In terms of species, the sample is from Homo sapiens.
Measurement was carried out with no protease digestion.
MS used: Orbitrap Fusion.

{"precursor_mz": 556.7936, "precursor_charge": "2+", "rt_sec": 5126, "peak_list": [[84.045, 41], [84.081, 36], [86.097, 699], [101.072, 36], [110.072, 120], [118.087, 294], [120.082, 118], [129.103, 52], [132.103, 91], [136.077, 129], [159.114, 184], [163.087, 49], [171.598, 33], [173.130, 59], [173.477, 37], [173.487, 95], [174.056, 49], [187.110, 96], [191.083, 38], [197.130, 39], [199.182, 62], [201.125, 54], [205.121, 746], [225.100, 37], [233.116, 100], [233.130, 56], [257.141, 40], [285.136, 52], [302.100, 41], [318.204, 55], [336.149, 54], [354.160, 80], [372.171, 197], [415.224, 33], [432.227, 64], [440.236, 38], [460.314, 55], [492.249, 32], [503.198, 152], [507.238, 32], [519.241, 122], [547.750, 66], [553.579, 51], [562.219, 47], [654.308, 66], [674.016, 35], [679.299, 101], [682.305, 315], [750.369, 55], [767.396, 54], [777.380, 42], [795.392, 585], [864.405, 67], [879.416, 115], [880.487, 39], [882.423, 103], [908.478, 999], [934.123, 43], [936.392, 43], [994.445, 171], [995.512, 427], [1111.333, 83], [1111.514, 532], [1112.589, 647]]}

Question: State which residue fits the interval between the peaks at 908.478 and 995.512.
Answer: Peak-to-peak difference 87.034; matches serine (S), residue mass 87.032.

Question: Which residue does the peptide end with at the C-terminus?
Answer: Valine, symbol V.

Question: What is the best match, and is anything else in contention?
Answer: FSHFYIISV (confidence 0.99)

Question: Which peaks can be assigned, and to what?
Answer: y1 (118.09), y2 (205.12), y3 (318.20), b3 (372.17), b4 (519.24), b5 (682.31), b6 (795.39), b7 (908.48), b8 (995.51), y2-H2O (187.11), b3-H2O (354.16), b6-H2O (777.38), a5 (654.31), a6 (767.40), a7 (880.49), precursor (1112.59), int IS-CO (173.13), int IS (201.13), int SH (225.10), int HF-CO (257.14), int HF (285.14), imm L/I (86.10), imm H (110.07), imm F (120.08), imm Y (136.08)

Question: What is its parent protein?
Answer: Polyprenal reductase (SRD5A3, Q9H8P0), residues 76 to 84.

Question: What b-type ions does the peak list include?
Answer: b3, b4, b5, b6, b7 and b8.